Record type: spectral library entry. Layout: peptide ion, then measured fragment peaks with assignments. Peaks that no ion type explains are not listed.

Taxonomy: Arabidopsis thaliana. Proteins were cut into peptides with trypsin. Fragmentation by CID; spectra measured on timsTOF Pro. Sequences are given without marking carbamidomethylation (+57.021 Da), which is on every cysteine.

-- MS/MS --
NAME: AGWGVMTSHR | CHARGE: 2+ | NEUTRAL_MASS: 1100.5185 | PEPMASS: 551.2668
No.;m/z;norm. int. [%];ion
1;344.1744;13;a(4)
2;365.6865;4;y(6)++
3;372.1747;36;b(4)
4;394.1999;5;y(7)++
5;399.2145;18;y(3)
6;443.2468;20;a(5)
7;471.2461;14;b(5)
8;487.2345;5;y(8)++
9;500.2629;40;y(4)
10;515.7563;13;y(9)++
11;613.2914;12;y(5)-H2O
12;631.3082;89;y(5)
13;730.3796;63;y(6)
14;787.3975;100;y(7)
15;955.4703;7;y(8)-H2O
16;956.4417;42;y(8)-NH3
17;973.4943;32;y(8)
Assignment confidence: secure

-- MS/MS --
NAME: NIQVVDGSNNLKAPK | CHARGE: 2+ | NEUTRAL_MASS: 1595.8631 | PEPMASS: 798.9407
No.;m/z;norm. int. [%];ion
1;314.1729;2;int. VVD
2;315.2026;8;y(3)
3;338.1908;3;b(3)-H2O
4;339.1766;6;b(3)-NH3
5;356.1924;27;b(3)
6;438.2381;3;b(4)-NH3
7;455.2723;11;b(4)
8;456.2651;2;y(9)-NH3++
9;621.3541;6;y(12)++
10;669.3769;7;b(6)
11;676.3884;2;y(13)-H2O++
12;676.8774;10;y(13)-NH3++
13;685.3856;12;y(13)++
14;790.4401;6;prec-NH3++
15;871.5241;2;y(8)
16;928.5306;9;y(9)
17;1043.5616;29;y(10)
18;1142.6326;8;y(11)
19;1154.6089;2;b(11)
20;1241.6969;3;y(12)
21;1353.7347;14;b(13)
22;1596.8934;100;prec
Assignment confidence: secure

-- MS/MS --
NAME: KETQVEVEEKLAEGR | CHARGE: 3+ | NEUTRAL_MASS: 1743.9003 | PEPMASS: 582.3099
No.;m/z;norm. int. [%];ion
1;361.1853;21;y(3)
2;432.2274;95;y(4)
3;515.7859;63;y(9)++
4;545.3074;90;y(5)
5;571.7993;29;y(10)-NH3++
6;576.3105;33;prec-H2O+++
7;576.6362;48;prec-NH3+++
8;621.3279;48;y(11)-NH3++
9;629.8524;23;y(11)++
10;693.8557;24;y(12)++
11;697.3588;100;b(6)-H2O
12;802.4307;23;y(7)
13;808.9263;24;y(14)++
14;943.4839;61;b(8)
15;1487.7966;98;y(13)
16;1598.8311;44;y(14)-H2O
Assignment confidence: secure

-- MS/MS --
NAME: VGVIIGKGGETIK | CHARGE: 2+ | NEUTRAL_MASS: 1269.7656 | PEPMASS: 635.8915
No.;m/z;norm. int. [%];ion
1;256.1702;2;b(3)
2;345.1455;2;int. GGET
3;361.2487;5;y(3)
4;369.2563;13;b(4)
5;382.2534;3;b(9)-H2O++
6;482.3399;5;b(5)
7;497.7990;2;b(11)-NH3++
8;508.3235;5;y(10)++
9;539.3654;1;b(6)
10;586.3282;1;y(6)-H2O
11;586.3559;9;y(12)++
12;604.3407;13;y(6)
13;667.4590;2;b(7)
14;714.4306;2;y(7)-H2O
15;732.4412;5;y(7)
16;771.4538;2;y(8)-H2O
17;789.4580;100;y(8)
18;902.5479;48;y(9)
19;994.5908;1;b(11)-NH3
20;1015.6218;14;y(10)
21;1114.7007;16;y(11)
22;1124.6733;2;b(12)
23;1171.7318;3;y(12)
24;1270.7863;73;prec
Assignment confidence: secure